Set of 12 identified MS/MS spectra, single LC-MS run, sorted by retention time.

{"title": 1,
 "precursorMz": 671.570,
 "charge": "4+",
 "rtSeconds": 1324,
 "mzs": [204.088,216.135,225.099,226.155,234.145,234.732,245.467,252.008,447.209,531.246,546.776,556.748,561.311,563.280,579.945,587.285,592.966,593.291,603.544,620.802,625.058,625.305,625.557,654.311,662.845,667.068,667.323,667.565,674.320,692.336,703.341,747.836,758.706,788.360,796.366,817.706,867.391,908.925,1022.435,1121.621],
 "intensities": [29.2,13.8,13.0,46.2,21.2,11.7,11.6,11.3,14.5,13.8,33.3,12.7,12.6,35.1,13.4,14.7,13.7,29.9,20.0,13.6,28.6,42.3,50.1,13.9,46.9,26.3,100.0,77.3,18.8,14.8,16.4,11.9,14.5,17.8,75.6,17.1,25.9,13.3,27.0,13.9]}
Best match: ADSHKEQAPKPSEQKDSEQGSGQSK - fairly confident
Ion assignments:
mz,ion
667.323,prec-NH3^4+
796.366,b7
625.557,y23^4+ 2nd isotope
226.155,int PK
625.305,y23^4+ isotope
563.280,y6
546.776,b10^2+
625.058,y23^4+
1022.435,y10
667.068,prec-H2O^4+
867.391,b8
234.145,y2
674.320,y7-NH3
703.341,b13^2+
216.135,y2-H2O
531.246,y15^3+
592.966,b16^3+
908.925,y17^2+
225.099,int SH
747.836,y14^2+

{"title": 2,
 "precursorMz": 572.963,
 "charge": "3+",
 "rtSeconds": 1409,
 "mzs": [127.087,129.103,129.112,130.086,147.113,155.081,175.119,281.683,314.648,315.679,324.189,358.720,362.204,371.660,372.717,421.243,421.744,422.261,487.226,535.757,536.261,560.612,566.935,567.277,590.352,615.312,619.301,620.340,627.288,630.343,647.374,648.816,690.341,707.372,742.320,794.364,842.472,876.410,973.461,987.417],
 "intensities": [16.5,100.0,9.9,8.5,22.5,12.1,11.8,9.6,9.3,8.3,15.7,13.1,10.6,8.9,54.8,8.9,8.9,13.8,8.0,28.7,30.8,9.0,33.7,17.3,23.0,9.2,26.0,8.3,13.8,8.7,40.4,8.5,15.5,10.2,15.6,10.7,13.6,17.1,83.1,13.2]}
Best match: KRHPAGPPGEAQEGSAK - confident
Ion assignments:
mz,ion
129.103,y1-H2O
973.461,y10
372.717,b7^2+
647.374,b6
536.261,y11^2+ isotope
535.757,y11^2+
619.301,y6
590.352,b5
147.113,y1
876.410,y9
127.087,int GP-CO
324.189,b6^2+
690.341,y7
422.261,b3
155.081,int GP
362.204,y4
129.112,Imm-R
421.744,b8^2+ isotope
421.243,b8^2+
630.343,b6-NH3
130.086,y1-NH3
315.679,b6-NH3^2+
487.226,y10^2+

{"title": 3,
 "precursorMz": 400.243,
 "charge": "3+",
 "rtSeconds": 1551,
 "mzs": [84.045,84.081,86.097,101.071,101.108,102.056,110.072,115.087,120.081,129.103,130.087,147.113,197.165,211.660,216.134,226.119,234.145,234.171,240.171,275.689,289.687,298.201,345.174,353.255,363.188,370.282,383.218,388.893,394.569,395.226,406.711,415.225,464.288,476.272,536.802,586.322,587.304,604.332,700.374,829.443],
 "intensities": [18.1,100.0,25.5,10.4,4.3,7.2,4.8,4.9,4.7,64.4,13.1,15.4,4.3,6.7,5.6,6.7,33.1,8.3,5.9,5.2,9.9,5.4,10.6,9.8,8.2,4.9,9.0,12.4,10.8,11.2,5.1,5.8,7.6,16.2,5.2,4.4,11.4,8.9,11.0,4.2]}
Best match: KKIPQQLESK - confident
Ion assignments:
mz,ion
84.081,Imm-K-NH3
129.103,b2^2+
234.145,y2
86.097,Imm-L/I
84.045,Imm-E-H2O
476.272,y4
147.113,y1
130.087,y1-NH3
587.304,y5-NH3
394.569,prec-NH3^3+
345.174,y3-H2O
101.071,Imm-Q
289.687,b5-NH3^2+
353.255,b3-NH3
604.332,y5
234.171,b4^2+
363.188,y3
102.056,Imm-E
226.119,int PQ
240.171,b2-NH3
415.225,y7^2+
216.134,y2-H2O
298.201,b5^2+
406.711,y7-NH3^2+
370.282,b3
586.322,y5-H2O
101.108,a1
829.443,y7

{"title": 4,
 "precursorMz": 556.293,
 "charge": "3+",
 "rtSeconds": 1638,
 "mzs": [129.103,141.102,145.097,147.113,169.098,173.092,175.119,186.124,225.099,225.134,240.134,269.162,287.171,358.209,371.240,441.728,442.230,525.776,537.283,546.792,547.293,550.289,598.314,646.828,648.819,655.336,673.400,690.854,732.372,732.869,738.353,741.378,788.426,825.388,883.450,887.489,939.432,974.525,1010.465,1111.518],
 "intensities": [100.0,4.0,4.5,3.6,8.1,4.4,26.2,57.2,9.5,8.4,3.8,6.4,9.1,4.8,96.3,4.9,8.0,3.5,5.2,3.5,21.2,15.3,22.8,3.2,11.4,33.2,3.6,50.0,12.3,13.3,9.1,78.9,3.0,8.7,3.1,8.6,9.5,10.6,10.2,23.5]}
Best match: GKTANSPGSGARPDPVR - fairly confident
Ion assignments:
mz,ion
371.240,y3
741.378,y15^2+
186.124,b2
690.854,y14^2+
655.336,y13^2+
175.119,y1
598.314,y12^2+
550.289,prec-H2O^3+
732.869,y15-NH3^2+
732.372,y15-H2O^2+
648.819,b14^2+
287.171,b3
169.098,b2-NH3
269.162,b3-H2O
537.283,y16^3+
358.209,b4
145.097,int TA-CO
173.092,int TA
646.828,y13-NH3^2+

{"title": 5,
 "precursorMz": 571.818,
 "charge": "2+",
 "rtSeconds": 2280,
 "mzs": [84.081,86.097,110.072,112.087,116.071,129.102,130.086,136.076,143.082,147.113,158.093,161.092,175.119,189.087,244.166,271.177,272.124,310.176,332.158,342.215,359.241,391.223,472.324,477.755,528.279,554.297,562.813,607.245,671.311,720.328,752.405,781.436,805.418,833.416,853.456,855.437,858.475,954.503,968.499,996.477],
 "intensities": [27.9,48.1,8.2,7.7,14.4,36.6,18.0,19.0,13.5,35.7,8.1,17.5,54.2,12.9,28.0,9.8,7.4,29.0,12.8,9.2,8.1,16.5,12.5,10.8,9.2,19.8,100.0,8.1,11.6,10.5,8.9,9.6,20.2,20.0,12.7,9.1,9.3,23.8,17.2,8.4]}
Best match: QREQEIALR - confident
Ion assignments:
mz,ion
562.813,prec-H2O^2+
175.119,y1
86.097,Imm-L/I
472.324,y4
671.311,b5
271.177,y2-NH3
858.475,y7
342.215,y3-NH3
855.437,b7
158.093,y1-NH3
359.241,y3
112.087,Imm-R-NH3

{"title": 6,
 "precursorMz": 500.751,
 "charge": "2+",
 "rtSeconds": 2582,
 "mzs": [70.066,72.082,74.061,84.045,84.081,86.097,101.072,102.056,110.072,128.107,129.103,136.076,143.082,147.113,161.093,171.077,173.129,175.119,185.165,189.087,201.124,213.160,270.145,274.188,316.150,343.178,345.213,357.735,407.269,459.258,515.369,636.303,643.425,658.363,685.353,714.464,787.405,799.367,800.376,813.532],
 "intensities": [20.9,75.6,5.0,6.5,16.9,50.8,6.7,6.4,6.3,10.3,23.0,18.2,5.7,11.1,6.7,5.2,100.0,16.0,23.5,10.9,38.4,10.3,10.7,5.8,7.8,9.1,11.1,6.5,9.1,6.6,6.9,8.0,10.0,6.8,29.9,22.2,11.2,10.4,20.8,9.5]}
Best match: SLDEPQPSK - fairly confident
Ion assignments:
mz,ion
173.129,a2
86.097,Imm-L/I
201.124,b2
685.353,y6
129.103,y1-H2O
70.066,Imm-P
800.376,y7
84.081,Imm-K-NH3
147.113,y1
270.145,y5-NH3^2+
343.178,y6^2+
316.150,b3
101.072,Imm-Q
459.258,y4
84.045,Imm-E-H2O
102.056,Imm-E
Probable co-eluting peptide: STVAQLVKR, 2+, precursor 501.31. Ions: y1 175.119, b2 189.087, y4 515.369, y5 643.425, y6 714.464, y7 813.532

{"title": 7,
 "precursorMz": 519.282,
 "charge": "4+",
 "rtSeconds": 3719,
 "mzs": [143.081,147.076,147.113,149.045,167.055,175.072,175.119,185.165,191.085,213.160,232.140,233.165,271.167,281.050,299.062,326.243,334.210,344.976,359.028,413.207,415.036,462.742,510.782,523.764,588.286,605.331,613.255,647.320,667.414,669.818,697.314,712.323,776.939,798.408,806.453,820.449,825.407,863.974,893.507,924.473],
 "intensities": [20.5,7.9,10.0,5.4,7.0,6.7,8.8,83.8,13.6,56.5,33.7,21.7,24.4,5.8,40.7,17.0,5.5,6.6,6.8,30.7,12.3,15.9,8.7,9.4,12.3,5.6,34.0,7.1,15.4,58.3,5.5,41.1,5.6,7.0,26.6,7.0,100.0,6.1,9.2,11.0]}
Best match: LFSSSSNTTKKPEPPVNLK - fairly confident
Ion assignments:
mz,ion
233.165,a2
667.414,y6
147.113,y1
893.507,y8
820.449,y15^2+
863.974,y16^2+
605.331,y17^3+
776.939,y14^2+
334.210,y6^2+

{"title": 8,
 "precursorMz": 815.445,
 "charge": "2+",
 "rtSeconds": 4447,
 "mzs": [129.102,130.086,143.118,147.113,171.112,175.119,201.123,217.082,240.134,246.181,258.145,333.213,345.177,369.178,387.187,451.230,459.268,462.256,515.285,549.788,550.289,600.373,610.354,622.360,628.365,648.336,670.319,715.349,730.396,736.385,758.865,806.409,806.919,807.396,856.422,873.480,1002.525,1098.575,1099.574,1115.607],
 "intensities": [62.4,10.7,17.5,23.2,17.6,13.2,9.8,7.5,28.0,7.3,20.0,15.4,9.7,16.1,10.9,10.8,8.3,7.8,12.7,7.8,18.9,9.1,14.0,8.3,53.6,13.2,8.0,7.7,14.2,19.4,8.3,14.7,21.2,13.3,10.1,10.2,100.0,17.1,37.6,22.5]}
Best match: GLSEKLPEKWESVK - confident
Ion assignments:
mz,ion
1002.525,y8
129.102,y1-H2O
628.365,b6
240.134,b3-H2O
147.113,y1
1115.607,y9
258.145,b3
171.112,b2
143.118,a2
1098.575,y9-NH3
369.178,b4-H2O
333.213,y3
730.396,y12^2+
610.354,b6-H2O
648.336,y5
515.285,b5
387.187,b4
130.086,y1-NH3
201.123,int LS
345.177,int SEK
600.373,a6
622.360,y10^2+
670.319,int PEKWE
462.256,y4
217.082,int SE
246.181,y2

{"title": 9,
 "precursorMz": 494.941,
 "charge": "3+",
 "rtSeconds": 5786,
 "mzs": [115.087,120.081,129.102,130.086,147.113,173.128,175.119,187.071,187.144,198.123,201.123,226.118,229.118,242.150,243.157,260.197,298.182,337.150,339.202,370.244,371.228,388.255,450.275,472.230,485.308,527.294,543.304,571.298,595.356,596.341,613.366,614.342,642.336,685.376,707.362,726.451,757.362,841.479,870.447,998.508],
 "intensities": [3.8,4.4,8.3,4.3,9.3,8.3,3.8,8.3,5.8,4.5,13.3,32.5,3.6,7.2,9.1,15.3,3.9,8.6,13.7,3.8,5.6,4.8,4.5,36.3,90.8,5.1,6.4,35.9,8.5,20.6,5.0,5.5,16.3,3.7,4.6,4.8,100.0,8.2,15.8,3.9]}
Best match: RWEVADLQPQLK - confident
Ion assignments:
mz,ion
757.362,b6
485.308,y4
472.230,b3
571.298,b4
226.118,int QP
596.341,y5-NH3
642.336,b5
870.447,b7
260.197,y2
339.202,int LQP
201.123,int EV-CO
147.113,y1
243.157,y4^2+
129.102,y1-H2O
187.071,int AD
841.479,y7
242.150,int LQ
543.304,a4
371.228,y3-NH3
614.342,a5
613.366,y5
388.255,y3
726.451,y6
198.123,int QP-CO
130.086,y1-NH3
998.508,b8
370.244,y3-H2O
229.118,int EV

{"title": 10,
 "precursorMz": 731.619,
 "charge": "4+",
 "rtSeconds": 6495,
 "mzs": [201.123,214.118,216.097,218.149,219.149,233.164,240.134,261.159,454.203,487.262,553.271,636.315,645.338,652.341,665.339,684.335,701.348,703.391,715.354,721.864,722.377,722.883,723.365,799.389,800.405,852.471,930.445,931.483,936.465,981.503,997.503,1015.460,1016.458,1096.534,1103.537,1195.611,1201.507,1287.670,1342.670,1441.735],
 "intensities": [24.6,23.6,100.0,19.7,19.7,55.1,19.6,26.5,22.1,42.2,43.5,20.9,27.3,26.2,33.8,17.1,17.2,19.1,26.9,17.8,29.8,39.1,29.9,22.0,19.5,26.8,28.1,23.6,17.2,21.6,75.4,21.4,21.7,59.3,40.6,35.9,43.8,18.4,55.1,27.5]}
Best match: SQVEKETQPGGQNVVFVDEGEMIFKK - fairly confident
Ion assignments:
mz,ion
216.097,b2
997.503,y18^2+
1096.534,y9
233.164,int IF-CO
1342.670,y11
553.271,int PGGQNV
1103.537,y20-NH3^2+
1195.611,y10
665.339,y18^3+
930.445,b8
1441.735,y12
852.471,y7
261.159,int IF
214.118,int NV
454.203,int PGGQN
981.503,y8
701.348,b6

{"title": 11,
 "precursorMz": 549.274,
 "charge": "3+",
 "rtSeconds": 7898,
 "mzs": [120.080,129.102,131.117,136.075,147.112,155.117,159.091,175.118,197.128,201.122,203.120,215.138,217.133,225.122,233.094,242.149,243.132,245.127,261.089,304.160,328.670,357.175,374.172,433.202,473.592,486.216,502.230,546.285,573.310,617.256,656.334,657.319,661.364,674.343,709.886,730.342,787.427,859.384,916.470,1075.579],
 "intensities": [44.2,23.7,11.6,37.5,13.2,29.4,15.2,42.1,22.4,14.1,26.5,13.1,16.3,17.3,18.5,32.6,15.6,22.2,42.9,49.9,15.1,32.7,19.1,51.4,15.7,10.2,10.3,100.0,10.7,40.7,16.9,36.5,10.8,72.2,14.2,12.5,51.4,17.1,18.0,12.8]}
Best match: MELQDLELQLEER - confident
Ion assignments:
mz,ion
546.285,y4
674.343,y5
433.202,y3
787.427,y6
304.160,y2
261.089,b2
175.118,y1
617.256,b5
657.319,y5-NH3
357.175,int LQD
242.149,int LQ
374.172,b3
233.094,a2
916.470,y7
225.122,int EL-H2O
859.384,b7
656.334,y5-H2O
243.132,int EL
328.670,y5-H2O^2+
215.138,int EL-CO
730.342,b6
502.230,b4
486.216,int ELQD

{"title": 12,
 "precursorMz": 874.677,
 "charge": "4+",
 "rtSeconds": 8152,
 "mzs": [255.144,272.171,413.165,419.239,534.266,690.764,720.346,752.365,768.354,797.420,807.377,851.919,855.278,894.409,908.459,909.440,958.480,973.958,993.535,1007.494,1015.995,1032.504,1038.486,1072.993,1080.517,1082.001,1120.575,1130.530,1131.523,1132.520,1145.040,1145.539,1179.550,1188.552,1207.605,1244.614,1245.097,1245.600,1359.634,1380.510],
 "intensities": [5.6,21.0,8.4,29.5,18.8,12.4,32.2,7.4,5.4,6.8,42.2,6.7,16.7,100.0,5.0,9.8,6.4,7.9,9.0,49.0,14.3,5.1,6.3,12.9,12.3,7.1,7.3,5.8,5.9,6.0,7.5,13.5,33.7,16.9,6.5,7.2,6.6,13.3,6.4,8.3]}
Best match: VNPNGHTYTFIDKVDLTDEESLLSSWDFPR - confident
Ion assignments:
mz,ion
894.409,y7
1007.494,y8
807.377,y6
1179.550,b21-H2O^2+
720.346,b7
419.239,y3
272.171,y2
534.266,y4
1188.552,b21^2+
1015.995,b18^2+
1145.539,b20^2+ isotope
1245.600,b22^2+ isotope
1080.517,b19^2+
1145.040,b20^2+
1120.575,y9
1244.614,b11
1245.097,b22^2+
1207.605,y10
958.480,b17^2+
1359.634,b12
1132.520,b10 isotope
1131.523,b10
255.144,y2-NH3

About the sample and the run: Species listed for the study: Homo sapiens and Mus musculus. The sample was digested using trypsin. The peptides were measured on Q Exactive.